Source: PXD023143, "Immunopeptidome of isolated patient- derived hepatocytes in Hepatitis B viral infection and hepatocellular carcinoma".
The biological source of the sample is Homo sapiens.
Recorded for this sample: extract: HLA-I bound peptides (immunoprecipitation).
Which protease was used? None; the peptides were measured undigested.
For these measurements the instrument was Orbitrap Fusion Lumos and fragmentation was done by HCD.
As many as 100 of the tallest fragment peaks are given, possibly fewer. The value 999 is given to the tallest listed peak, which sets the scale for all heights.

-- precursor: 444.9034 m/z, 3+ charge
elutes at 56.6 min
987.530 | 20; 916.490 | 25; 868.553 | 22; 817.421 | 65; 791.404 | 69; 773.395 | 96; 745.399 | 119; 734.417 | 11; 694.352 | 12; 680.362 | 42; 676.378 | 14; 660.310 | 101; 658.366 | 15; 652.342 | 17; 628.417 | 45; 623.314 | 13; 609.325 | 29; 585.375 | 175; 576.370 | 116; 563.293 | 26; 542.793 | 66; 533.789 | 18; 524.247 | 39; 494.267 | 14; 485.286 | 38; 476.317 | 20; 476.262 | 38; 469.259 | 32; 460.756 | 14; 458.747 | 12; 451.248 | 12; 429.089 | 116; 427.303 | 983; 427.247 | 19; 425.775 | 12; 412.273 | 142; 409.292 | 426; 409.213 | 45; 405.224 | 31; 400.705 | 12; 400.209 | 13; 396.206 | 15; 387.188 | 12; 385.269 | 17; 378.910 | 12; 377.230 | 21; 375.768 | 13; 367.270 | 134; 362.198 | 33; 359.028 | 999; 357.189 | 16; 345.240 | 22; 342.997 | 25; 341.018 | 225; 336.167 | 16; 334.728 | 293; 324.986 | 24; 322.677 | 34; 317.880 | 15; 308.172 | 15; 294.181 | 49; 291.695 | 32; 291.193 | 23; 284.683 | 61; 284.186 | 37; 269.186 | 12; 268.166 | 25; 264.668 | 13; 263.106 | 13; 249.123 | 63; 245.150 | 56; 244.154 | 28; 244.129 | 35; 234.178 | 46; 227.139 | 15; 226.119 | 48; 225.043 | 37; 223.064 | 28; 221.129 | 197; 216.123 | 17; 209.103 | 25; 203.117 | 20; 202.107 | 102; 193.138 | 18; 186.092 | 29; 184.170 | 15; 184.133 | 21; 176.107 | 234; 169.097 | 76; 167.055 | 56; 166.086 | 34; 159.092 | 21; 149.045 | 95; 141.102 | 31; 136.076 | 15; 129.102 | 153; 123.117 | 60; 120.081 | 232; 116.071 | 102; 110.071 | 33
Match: FTPAVHASLDKF
Chance of being right: 90%
Formula: C63H93N15O17
Explained intensity: 14%
Backbone bonds with an ion: 9 of 11
Residues the ladder does not order: F1-T2, S8-L9
Fragment ions:
m/z 166.086: y1
m/z 294.181: y2
m/z 409.213: y3
m/z 609.325: y5
m/z 680.362: y6
m/z 817.421: y7
m/z 916.490: y8
m/z 458.747: y8^2
m/z 987.530: y9
m/z 494.267: y9^2
m/z 542.793: y10^2
m/z 362.198: y10^3
m/z 249.123: b2
m/z 400.209: y7-18^2
m/z 400.705: y7-17^2
m/z 533.789: y10-18^2
m/z 221.129: a2
m/z 110.071: imm H
m/z 120.081: imm F